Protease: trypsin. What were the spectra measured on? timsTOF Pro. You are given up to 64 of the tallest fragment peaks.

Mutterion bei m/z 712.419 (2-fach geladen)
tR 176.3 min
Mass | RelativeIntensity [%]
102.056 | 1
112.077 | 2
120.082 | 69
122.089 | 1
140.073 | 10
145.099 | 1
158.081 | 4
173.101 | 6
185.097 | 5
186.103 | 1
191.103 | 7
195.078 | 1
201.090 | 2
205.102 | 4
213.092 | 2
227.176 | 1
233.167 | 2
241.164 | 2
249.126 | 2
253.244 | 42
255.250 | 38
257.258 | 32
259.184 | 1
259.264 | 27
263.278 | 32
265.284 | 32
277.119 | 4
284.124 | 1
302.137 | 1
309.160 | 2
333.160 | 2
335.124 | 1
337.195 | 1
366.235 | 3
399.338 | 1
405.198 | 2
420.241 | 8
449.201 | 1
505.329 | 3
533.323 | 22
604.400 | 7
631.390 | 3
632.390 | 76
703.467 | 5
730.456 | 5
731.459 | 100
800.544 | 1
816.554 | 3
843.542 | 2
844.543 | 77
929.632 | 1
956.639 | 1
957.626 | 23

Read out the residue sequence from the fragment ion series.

The 2+ precursor ion, m/z 712.419, has neutral mass 1422.823 Da.

b ions, from the N-terminus, starting at a proton (1.007):
b1 420.241: +419.234 = D with the terminal +304.21
b2 533.323: +113.082 = L/I
b3 632.390: +99.067 = V
b4 731.459: +99.069 = V
b5 844.543: +113.084 = L/I
b6 957.626: +113.083 = L/I
Between the last b ion and the whole peptide (MH+ - H2O): 448.19 = a stretch that the mass alone does not identify

Partial sequence: [TMTpro]-DLVVLL[448.19 Da]. L = Leu or Ile.

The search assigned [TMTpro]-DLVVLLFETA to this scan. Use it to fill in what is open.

- FETA: calculated 448.196, observed 448.19
The peptide's calculated mass is 1422.829 Da.

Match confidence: very strong
Labelled peaks: 731.459 -> b4; 844.543 -> b5; 632.390 -> b3; 120.082 -> imm F; 957.626 -> b6; 533.323 -> b2; 420.241 -> b1; 191.103 -> y2; 604.400 -> a3; 703.467 -> a4; 277.119 -> int FE; 505.329 -> a2; 929.632 -> a6; 227.176 -> int LL; 102.056 -> imm E; 449.201 -> y4-H2O; 302.137 -> y3-H2O